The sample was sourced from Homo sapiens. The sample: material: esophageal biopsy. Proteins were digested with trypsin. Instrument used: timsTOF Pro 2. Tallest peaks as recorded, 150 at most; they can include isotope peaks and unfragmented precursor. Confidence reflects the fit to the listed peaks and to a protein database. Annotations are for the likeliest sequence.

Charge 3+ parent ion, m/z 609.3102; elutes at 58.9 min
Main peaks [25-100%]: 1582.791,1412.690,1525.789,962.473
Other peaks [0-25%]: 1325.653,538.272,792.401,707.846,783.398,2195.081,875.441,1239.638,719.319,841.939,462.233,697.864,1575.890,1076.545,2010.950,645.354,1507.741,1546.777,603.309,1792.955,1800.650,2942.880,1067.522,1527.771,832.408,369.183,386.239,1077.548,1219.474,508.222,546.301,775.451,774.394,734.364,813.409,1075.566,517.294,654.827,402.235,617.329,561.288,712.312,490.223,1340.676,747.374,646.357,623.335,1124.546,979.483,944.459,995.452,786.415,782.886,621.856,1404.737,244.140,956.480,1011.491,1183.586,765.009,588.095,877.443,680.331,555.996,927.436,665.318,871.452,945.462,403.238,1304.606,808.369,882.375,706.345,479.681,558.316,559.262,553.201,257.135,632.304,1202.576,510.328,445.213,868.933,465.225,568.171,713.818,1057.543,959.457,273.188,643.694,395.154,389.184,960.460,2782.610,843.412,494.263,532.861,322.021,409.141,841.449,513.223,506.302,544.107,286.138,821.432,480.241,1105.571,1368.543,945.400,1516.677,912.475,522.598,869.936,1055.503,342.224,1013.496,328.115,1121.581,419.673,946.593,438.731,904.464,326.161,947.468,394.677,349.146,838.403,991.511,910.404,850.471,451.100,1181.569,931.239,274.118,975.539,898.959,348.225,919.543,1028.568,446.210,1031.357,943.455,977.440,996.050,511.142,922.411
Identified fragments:
402.235	y(4)
645.354	y(6) +KD
774.394	y(7) +E
875.441	y(8) +T
962.473	y(9) +S
1075.566	y(10) +L
1325.653	y(12) +SY
1412.690	y(13) +S
1525.789	y(14) +L
841.449	y(16)^2+ +VG
1181.569	b(12)
1582.791	b(16)
944.459	y(9)-H2O
1057.543	y(10)-H2O
654.827	y(12)-NH3^2+
1507.741	y(14)-H2O
783.398	y(15)-NH3^2+
782.886	b(16)-H2O^2+
603.309	parent-H2O^3+
646.357	y(6) isotope
945.462	y(9)-H2O isotope
Proposed sequence: SGVGLSSYLSTEKDASPK
Probability correct: 99%
Lower-ranked matches: none close
Modifications: none | Molecular formula: C78H128N20O30 | Theoretical neutral mass: 1824.9105 Da | Error: -1.0 ppm | Backbone bonds with an ion: 11 of 17 | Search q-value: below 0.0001 | Source protein: Specifically androgen-regulated gene protein (SARG, Q9BW04) | Organism: Homo sapiens | Observed mass: 1824.909 Da | Residues whose order the peaks leave open: S1-G2, V3-G4, S7-Y8, K13-D14, A15-S16, P17-K18